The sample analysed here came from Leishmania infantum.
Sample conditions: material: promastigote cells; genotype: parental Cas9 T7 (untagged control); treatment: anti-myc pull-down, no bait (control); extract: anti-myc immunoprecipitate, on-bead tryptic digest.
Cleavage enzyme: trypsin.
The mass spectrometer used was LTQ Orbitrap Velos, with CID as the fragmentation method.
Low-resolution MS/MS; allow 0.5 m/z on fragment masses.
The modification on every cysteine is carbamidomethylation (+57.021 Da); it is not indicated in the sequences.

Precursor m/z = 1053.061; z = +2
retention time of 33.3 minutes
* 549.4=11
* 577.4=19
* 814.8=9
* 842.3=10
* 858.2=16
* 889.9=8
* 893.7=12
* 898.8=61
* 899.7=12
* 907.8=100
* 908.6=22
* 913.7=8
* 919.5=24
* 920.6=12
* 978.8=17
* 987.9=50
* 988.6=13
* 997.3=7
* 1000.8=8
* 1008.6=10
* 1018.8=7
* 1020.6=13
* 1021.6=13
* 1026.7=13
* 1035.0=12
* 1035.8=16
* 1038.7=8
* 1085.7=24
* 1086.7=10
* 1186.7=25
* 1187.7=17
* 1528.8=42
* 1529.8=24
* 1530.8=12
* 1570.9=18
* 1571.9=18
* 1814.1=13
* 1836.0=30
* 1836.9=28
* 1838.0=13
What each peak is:
* 919.5 = y9
* 1020.6 = y10
* 1528.8 = y16
* 1836.0 = y19
* 577.4 = b5
* 913.7 = b9
* 1085.7 = b11
* 1186.7 = b12
* 1570.9 = b16
* 858.2 = b18^2+
* 1814.1 = b19
* 907.8 = b19^2+
* 549.4 = a5
* 987.9 = b20^2+ or y20-H2O^2+
* 920.6 = y9 isotope
* 1086.7 = b11 isotope
* 1187.7 = b12 isotope
* 1529.8 = y16 isotope
* 1571.9 = b16 isotope
* 1836.9 = y19 isotope
Best hit: LRPPLPPAAGDTPSSLGSVCL, probability 0.99
Calculated monoisotopic mass: 2104.0987 Da
Explained intensity: 64%
Bonds covered: 8 of 20
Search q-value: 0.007
Neutral mass: 2104.107 Da
Residues whose order the peaks leave open: L1-R2, P3-L5, P6-A9, G10-D11, P13-L16, G17-S18, C20-L21